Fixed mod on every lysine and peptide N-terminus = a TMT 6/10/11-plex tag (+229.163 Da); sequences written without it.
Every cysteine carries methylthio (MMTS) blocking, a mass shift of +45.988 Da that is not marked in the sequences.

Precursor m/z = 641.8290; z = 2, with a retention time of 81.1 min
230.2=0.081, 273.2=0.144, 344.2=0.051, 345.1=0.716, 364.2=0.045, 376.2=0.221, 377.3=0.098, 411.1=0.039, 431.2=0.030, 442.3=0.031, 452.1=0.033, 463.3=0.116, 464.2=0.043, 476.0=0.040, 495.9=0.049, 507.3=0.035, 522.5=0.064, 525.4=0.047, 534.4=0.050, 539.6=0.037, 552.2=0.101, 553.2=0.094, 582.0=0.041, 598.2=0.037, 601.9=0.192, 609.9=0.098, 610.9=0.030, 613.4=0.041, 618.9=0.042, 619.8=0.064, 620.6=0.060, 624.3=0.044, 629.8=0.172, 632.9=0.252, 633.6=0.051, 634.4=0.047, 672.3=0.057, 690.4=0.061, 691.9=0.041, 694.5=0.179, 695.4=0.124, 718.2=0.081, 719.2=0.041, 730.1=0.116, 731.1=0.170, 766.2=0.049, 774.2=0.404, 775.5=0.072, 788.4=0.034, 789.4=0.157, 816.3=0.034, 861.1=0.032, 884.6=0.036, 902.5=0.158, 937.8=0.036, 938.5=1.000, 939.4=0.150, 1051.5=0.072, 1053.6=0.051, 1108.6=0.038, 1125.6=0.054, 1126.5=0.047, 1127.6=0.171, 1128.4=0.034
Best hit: DPFTVICGR
Match confidence: confident, 99%
Elemental formula: C53[13C]4H92N13[15N]O15S2
Bond coverage: 8 of 8
Source protein: Rho guanine nucleotide exchange factor 40 (ARHGEF40, Q8TER5)
Protein's organism: Homo sapiens
Precursor neutral mass: 1281.643 Da
Peak identities: b1+ = 345.1, y3-NH3+ = 364.2, b2+ = 442.3, prec-H2O++ = 632.9, b4-H2O+ = 672.3, b4+ = 690.4, y6+ = 694.5, b5+ = 789.4, b6-H2O+ = 884.6, b6+ = 902.5, y8+ = 938.5, y8+ isotope = 939.4, b7+ = 1051.5, b8+ = 1108.6

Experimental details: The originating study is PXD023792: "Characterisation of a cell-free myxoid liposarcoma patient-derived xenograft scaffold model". Sample origin: Homo sapiens. Sample details: material: decellularised tumour scaffold; clinical group: myxoid liposarcoma. Digestion enzyme: trypsin. Instrument: Orbitrap Fusion; fragmentation: CID. Low-resolution MS/MS; allow 0.5 m/z on fragment masses.